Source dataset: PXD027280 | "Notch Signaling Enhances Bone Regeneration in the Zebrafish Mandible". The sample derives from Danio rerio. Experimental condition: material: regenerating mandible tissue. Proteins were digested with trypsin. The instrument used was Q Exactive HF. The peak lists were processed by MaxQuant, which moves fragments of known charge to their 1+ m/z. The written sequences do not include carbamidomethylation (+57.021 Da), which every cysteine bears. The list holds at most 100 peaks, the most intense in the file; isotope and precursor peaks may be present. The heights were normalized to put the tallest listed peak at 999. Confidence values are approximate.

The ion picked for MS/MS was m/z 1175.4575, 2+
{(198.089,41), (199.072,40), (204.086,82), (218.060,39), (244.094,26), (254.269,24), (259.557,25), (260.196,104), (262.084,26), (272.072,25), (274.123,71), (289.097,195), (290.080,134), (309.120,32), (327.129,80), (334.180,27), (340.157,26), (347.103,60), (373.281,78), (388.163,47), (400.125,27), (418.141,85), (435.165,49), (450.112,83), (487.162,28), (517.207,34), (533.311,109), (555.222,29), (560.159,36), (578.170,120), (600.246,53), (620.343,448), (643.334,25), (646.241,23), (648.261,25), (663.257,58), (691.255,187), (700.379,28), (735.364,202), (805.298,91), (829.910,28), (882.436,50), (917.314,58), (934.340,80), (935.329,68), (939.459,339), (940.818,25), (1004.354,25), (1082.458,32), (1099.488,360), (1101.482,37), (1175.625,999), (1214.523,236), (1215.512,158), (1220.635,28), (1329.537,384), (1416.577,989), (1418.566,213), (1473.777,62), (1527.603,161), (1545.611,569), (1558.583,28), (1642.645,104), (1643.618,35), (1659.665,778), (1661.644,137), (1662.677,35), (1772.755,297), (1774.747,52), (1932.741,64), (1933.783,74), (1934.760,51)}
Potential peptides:
- AGCECLNESDDCGFDSCLIK: 0.99
Elemental formula: C92H144N26O38S4 | Theoretical neutral mass: 2348.9018 Da | Precursor error: -0.6 ppm | Matched intensity: 71% | Cleavages seen: 16 of 19 | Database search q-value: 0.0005 | Organism: Danio rerio | Measured neutral mass: 2348.900 Da | Order not fixed by the main ion series: A1-C3, I19-K20
Assignments:
ion	m/z
y2+	260.196
y3+	373.281
y4+	533.311
y5+	620.343
y6+	735.364
y7+	882.436
y8+	939.459
y9+	1099.488
y10+	1214.523
y11+	1329.537
y12+	1416.577
y13+	1545.611
y14+	1659.665
y15+	1772.755
b3+	289.097
b4+	418.141
b5+	578.170
b6+	691.255
b7+	805.298
b8+	934.340
y9-NH3+	1082.458
y13-H2O+	1527.603
y14-NH3+	1642.645
b4-H2O+	400.125
b5-H2O+	560.159
b8-NH3+	917.314
b9-NH3+	1004.354
a6+	663.257
GC internal	218.060
NE internal	244.094
CE-CO internal	262.084
CE-H2O internal	272.072
CL internal	274.123
CE internal	290.080
GCE internal	347.103
CLN internal	388.163
CEC internal	450.112
ECLN internal	517.207